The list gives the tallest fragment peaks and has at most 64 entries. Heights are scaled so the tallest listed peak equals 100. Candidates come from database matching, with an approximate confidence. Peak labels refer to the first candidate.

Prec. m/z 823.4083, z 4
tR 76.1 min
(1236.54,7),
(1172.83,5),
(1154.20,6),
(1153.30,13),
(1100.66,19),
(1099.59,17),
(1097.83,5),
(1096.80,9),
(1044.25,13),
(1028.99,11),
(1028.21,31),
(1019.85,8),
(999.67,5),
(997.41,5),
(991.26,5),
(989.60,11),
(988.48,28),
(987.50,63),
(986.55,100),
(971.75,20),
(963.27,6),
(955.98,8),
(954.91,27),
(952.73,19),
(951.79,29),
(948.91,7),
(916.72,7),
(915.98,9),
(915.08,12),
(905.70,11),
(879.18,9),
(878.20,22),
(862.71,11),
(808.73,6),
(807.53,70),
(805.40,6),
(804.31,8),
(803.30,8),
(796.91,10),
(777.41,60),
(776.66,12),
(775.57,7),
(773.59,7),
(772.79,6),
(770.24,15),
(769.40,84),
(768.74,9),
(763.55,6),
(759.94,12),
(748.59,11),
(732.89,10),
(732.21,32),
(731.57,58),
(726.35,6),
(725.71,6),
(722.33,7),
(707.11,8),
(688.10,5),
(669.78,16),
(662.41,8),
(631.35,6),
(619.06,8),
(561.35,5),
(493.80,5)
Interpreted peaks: y4 (561.35), y5 (662.41), y6 (775.57), y8 (986.55), y8++ (493.80), y9 (1099.59), y10 (1236.54), y10++ (619.06), y12++ (732.21), y13++ (796.91), y14++ (878.20), y15++ (951.79), y19++ (1172.83), y23+++ (954.91), b13++ (768.74), b15++ (915.08), b16++ (971.75), b17++ (1028.21), b18++ (1096.80), b18+++ (731.57), b19++ (1153.30), b13-H2O++ (759.94), y8 isotope (987.50)
Matches:
* ADNKFNKEQQN[+0.9840]AFYEILHLPNLTEEQR - 25%
* ADN[+0.9840]KFNKEQQNAFYEILHLPNLTEEQR - 20%
* ADNKFN[+0.9840]KEQQNAFYEILHLPNLTEEQR - 20%
* ADNKFNKEQQ[+0.9840]NAFYEILHLPNLTEEQR - 15%

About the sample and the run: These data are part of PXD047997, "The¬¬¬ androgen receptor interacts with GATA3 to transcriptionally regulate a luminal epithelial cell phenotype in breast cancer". In terms of species, the sample is from Homo sapiens. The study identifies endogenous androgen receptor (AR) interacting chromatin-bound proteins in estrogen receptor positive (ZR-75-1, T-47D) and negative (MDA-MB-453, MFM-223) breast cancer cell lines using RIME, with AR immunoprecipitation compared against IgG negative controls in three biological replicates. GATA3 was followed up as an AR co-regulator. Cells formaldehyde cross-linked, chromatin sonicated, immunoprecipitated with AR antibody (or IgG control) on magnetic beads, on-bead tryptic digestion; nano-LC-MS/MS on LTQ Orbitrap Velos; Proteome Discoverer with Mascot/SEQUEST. Sample details: material: breast cancer cell line chromatin; extract: chromatin immunoprecipitation (RIME). Proteins were digested with trypsin. Tandem mass spectra were obtained on LTQ Orbitrap Velos by means of CID fragmentation. Expect fragment mass errors of up to 0.5 m/z.